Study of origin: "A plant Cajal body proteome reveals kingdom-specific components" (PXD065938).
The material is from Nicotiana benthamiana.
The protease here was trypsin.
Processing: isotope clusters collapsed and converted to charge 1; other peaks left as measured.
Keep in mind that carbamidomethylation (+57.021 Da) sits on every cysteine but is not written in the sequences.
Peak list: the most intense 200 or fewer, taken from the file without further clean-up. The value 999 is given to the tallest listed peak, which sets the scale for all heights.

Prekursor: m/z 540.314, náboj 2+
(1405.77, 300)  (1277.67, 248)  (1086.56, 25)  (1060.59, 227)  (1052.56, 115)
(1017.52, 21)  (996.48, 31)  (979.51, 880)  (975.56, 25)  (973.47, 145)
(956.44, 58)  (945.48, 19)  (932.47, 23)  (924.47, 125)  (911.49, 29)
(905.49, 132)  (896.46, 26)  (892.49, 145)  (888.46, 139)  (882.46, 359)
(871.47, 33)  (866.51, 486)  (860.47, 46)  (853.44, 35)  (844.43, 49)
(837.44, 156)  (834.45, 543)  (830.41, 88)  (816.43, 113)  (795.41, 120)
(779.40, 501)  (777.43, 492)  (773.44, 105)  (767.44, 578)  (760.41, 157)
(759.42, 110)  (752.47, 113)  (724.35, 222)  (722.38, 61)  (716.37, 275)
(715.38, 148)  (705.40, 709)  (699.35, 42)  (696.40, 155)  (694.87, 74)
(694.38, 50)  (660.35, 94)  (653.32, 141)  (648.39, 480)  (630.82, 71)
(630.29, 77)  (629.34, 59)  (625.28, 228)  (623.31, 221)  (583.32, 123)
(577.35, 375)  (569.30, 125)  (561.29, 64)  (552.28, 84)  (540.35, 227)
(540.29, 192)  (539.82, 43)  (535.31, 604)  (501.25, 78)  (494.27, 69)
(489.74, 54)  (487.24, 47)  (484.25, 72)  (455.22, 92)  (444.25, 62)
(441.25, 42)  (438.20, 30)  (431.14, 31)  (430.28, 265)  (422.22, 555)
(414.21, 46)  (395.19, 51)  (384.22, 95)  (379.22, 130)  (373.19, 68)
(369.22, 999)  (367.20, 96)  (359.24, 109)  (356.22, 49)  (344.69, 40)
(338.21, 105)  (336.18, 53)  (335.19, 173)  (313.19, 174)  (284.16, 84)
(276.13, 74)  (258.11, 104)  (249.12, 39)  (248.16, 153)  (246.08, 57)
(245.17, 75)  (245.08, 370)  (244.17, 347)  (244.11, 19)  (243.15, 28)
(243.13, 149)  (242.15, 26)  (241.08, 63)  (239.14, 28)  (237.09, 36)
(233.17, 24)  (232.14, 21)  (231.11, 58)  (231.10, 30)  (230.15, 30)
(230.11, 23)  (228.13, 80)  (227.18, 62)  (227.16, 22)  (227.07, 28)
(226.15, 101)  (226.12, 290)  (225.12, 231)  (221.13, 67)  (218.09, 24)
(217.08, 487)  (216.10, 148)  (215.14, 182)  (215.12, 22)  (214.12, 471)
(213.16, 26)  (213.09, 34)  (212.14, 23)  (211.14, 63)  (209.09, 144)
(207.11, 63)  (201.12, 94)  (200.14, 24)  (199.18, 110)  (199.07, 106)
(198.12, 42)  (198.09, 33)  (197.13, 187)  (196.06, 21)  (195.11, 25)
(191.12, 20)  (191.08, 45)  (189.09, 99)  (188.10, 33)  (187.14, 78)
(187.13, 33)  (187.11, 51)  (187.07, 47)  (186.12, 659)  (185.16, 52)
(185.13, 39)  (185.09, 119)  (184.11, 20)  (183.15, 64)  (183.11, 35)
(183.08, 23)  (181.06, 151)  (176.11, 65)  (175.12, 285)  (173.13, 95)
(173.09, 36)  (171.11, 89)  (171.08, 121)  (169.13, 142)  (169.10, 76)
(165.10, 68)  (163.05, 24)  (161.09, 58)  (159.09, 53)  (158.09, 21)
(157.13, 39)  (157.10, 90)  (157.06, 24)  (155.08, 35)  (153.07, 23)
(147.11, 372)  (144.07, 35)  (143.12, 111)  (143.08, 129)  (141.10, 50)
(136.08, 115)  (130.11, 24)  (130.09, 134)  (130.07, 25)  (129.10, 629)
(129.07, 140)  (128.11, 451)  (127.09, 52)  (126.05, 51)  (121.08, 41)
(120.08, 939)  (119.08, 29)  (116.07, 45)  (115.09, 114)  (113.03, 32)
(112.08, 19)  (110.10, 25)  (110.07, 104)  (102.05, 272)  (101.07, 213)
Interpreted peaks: 175.12 (y1), 369.22 (y3), 484.25 (y4), 583.32 (y5), 696.40 (y6), 767.44 (y7), 866.51 (y8), 214.12 (b2), 313.19 (b3), 384.22 (b4), 158.09 (y1-NH3), 694.38 (b7-NH3), 186.12 (a2), 187.13 (a2 13C), 215.12 (b2 13C)
Leading candidate: NVVAIVDPPR
Probability correct: 0.99
Close rivals: none
Monoisotopic mass: 1078.6135 Da
Bond coverage: 7 of 9
Measured neutral mass: 1078.613 Da
Order taken from the database: N1-V2